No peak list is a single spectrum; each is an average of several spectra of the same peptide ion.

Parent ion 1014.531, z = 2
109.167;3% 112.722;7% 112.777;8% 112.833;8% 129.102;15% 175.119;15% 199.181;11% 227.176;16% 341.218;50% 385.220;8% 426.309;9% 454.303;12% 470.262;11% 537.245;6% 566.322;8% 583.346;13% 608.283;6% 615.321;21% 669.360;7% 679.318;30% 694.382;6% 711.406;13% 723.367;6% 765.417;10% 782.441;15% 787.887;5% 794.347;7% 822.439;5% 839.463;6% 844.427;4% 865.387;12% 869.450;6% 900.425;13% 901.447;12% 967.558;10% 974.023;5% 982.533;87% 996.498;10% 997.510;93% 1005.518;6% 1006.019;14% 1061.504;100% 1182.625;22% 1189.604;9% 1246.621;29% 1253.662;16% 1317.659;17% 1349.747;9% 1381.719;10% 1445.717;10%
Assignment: LLNLEQAGKPVADAASM[Oxidation]QR, 99%
Chemical formula: C85H146N26O29S | Calculated mass: 2027.0470 Da | Explained intensity: 91% | Cleavages seen: 14 of 18 | From protein: Outer membrane protein assembly factor BamC (bamC, P0A903) | Order taken from the database: P10-V11, S16-Q18
Labelled peaks:
109.167;3%(?) 112.722;7%(?) 112.777;8%(?) 112.833;8%(?) 129.102;15%(?) 175.119;15%(y1+) 199.181;11%(a2+) 227.176;16%(b2+) 341.218;50%(b3+) 385.220;8%(internal QAGK) 426.309;9%(a4+) 454.303;12%(b4+) 470.262;11%(internal LNLE) 537.245;6%(y4+) 566.322;8%(b5-NH3+) 583.346;13%(b5+) 608.283;6%(y5+) 615.321;21%(y6-CH4SO+) 669.360;7%(?) 679.318;30%(y6+) 694.382;6%(b6-NH3+) 711.406;13%(b6+) 723.367;6%(y14++) 765.417;10%(b7-NH3+) 782.441;15%(b7+) 787.887;5%(y15++) 794.347;7%(y7+) 822.439;5%(b8-NH3+) 839.463;6%(b8+) 844.427;4%(y16++) 865.387;12%(y8+) 869.450;6%(y17-CH4SO++) 900.425;13%(?) 901.447;12%(y17++) 967.558;10%(b9+) 974.023;5%(?) 982.533;87%(prec-CH4SO++) 996.498;10%(?) 997.510;93%(y10-CH4SO+) 1005.518;6%(prec-H2O++) 1006.019;14%(prec-NH3++) 1061.504;100%(y10+) 1182.625;22%(y12-CH4SO+) 1189.604;9%(y11+) 1246.621;29%(y12+) 1253.662;16%(y13-CH4SO+) 1317.659;17%(y13+) 1349.747;9%(b13+) 1381.719;10%(y14-CH4SO+) 1445.717;10%(y14+)

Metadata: Sample organism: Escherichia coli. Method used for fragmentation: HCD.